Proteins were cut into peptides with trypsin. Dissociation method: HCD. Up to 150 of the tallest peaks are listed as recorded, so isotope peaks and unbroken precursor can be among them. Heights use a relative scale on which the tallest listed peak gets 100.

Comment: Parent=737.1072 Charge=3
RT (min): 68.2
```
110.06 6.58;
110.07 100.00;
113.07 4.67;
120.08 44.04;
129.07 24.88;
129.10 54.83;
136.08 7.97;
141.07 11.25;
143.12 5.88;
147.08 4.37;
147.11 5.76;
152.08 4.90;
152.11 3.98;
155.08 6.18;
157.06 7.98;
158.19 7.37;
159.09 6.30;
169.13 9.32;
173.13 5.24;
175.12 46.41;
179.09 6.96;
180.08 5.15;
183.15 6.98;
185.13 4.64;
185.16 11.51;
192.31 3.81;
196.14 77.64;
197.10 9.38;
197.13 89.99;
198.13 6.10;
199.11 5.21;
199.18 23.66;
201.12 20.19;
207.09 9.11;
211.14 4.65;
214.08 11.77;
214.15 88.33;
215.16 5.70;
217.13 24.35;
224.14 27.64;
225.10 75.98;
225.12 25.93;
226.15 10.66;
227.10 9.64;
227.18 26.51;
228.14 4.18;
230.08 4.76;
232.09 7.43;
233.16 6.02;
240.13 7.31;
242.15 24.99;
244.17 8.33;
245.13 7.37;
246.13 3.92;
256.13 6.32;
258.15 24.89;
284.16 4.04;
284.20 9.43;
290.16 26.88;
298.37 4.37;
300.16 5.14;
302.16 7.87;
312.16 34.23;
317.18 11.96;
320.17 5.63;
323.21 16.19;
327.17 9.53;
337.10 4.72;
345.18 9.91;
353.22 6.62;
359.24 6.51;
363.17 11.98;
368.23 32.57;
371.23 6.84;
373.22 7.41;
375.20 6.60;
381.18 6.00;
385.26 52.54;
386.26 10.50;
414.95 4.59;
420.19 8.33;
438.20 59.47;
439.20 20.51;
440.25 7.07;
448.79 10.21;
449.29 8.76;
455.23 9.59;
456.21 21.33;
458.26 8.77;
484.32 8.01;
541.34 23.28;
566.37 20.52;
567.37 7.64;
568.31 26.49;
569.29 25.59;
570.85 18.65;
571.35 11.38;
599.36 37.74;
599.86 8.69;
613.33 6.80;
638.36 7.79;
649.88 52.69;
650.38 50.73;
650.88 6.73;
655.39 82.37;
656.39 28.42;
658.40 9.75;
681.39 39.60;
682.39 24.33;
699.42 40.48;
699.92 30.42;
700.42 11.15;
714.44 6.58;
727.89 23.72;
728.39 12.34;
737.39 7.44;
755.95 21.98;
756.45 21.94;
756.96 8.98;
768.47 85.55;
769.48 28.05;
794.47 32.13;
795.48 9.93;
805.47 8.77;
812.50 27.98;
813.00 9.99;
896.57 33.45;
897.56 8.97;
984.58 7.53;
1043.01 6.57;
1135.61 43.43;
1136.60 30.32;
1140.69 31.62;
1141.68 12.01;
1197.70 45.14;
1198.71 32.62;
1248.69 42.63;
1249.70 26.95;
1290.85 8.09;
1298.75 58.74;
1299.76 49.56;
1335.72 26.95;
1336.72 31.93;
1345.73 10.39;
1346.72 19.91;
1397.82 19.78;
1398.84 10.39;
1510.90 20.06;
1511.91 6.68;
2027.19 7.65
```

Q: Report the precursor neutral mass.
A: Using (m/z − 1.00728) × 3, the mass is 2208.300 Da.

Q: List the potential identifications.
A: QLSSGLLLVTGPFKINGVPLR (0.99)

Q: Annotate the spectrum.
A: 120.08: imm. F, 155.08: int GP, 169.13: int VP-CO, 173.13: int LS-CO, 175.12: y1, 183.15: int PL-CO, 197.13: int VP, 198.13: int VP M+1, 199.18: int LL-CO, 201.12: int LS, 211.14: int PL, 214.08: int SSG-H2O, 214.15: a2, 215.16: a2 M+1, 217.13: int PF-CO, 224.14: b2-H2O, 225.12: b2-NH3, 227.18: int LL, 228.14: int IN, 232.09: int SSG, 240.13: int SGL-H2O, 242.15: b2, 245.13: int PF, 256.13: int TGP, 258.15: int SGL, 284.20: int GLL, 312.16: b3-NH3, 345.18: int LSSG, 368.23: y3-NH3, 371.23: int SGLL, 373.22: int PFK, 385.26: y3, 386.26: y3 M+1, 448.79: y8++, 449.29: y8++ M+1, 455.23: b5-H2O, 456.21: b5-NH3, 484.32: y4, 541.34: y5, 568.31: b6-H2O, 569.29: b6-NH3, 570.85: y10++, 571.35: y10++ M+1, 599.36: y11++, 638.36: y6-NH3, 649.88: y12++, 650.38: y12++ M+1, 650.88: y12++ M+2, 655.39: y6, 656.39: y6 M+1, 681.39: b7-H2O, 682.39: b7-NH3, 699.42: y13++, 699.92: y13++ M+1, 700.42: y13++ M+2, 755.95: y14++, 756.45: y14++ M+1, 756.96: y14++ M+2, 768.47: y7, 769.48: y7 M+1, 794.47: b8-H2O, 795.48: b8-H2O M+1, 812.50: b8, 896.57: y8, 897.56: y8 M+1, 984.58: y19++, 1140.69: y10, 1141.68: y10 M+1, 1197.70: y11, 1198.71: y11 M+1, 1298.75: y12, 1299.76: y12 M+1, 1397.82: y13, 1510.90: y14, 1511.91: y14 M+1
Apparently also in the isolation window: HSIGC(cam)LFWLLAR/2 at m/z 736.89, with 225.10: b2, 359.24: y3, 658.40: y5, 805.47: y6, 1135.61: y9, 1248.69: y10, 1335.72: y11